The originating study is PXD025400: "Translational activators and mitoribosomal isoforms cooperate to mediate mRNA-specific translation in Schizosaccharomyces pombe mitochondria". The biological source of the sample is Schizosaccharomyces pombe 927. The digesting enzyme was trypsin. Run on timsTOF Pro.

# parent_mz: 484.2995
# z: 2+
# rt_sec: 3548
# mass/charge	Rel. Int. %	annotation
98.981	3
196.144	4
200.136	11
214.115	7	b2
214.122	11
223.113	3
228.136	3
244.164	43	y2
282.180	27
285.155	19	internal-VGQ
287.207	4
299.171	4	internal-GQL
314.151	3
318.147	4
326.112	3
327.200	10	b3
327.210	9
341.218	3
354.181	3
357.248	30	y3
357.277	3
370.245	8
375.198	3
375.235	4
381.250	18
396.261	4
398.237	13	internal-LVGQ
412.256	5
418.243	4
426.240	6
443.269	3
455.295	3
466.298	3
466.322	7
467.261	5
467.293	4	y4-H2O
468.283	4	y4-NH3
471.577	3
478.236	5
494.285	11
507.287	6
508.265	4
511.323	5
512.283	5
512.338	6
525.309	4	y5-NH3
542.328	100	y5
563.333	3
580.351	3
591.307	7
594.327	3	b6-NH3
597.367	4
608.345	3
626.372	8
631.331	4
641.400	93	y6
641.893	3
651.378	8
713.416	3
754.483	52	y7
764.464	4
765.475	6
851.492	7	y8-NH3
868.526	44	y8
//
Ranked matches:
1. VNLVGQLPK (confidence 99%)
Molecular formula: C44H78N12O12
Precursor mass error: -1.8 ppm
Bond coverage: 6 of 8
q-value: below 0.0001
Source protein: Homoaconitase, mitochondrial (lys2, Q9UT74)
Residues: 222-230
Taxon: Schizosaccharomyces pombe
Residues the ladder does not order: G5-Q6, P8-K9